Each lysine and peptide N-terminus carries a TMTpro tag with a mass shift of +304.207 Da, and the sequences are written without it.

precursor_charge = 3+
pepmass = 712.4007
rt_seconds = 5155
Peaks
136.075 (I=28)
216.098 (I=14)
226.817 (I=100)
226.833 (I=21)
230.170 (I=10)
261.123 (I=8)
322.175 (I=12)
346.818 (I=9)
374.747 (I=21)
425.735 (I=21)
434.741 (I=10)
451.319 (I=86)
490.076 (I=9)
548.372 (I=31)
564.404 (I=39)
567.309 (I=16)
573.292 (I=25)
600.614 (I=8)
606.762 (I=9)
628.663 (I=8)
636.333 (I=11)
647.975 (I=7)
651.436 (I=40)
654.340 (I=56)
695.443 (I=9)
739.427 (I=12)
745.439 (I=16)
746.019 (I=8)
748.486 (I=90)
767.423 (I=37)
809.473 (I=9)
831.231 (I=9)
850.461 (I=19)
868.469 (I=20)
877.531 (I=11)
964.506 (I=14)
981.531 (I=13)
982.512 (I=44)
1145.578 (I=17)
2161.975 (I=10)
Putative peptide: FDSITNYLEPSIK
Chance of being right: 99%
Elemental formula: C86[13C]14H157N17[15N]4O29; Precursor error: -0.2 ppm; Explained intensity: 61%; Bonds covered: 11 of 12; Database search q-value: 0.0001; Species: Bdellovibrio bacteriovorus; Precursor neutral mass: 2134.180 Da
Fragment annotation:
- 748.49: y4+
- 451.32: y1+
- 654.34: b3+
- 982.51: b6+
- 651.44: y3+
- 564.40: y2+
- 767.42: b4+
- 136.08: Y immonium
- 374.75: y4++
- 868.47: b5+
- 850.46: b5-H2O+
- 1145.58: b7+
- 567.31: b2+
- 216.10: internal TN
- 964.51: b6-H2O+
- 739.43: a4+
- 636.33: b3-H2O+
- 877.53: y5+

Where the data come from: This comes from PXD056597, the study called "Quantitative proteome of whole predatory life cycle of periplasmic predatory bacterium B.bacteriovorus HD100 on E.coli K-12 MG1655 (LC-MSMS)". Species sampled: Bdellovibrio bacteriovorus HD100. Experimental condition: strain: HD100 and K-12 MG1655; material: cell pellet; genotype: wild type; medium: Ca/HEPES buffer. Enzyme: trypsin. Instrument: Orbitrap Fusion Lumos.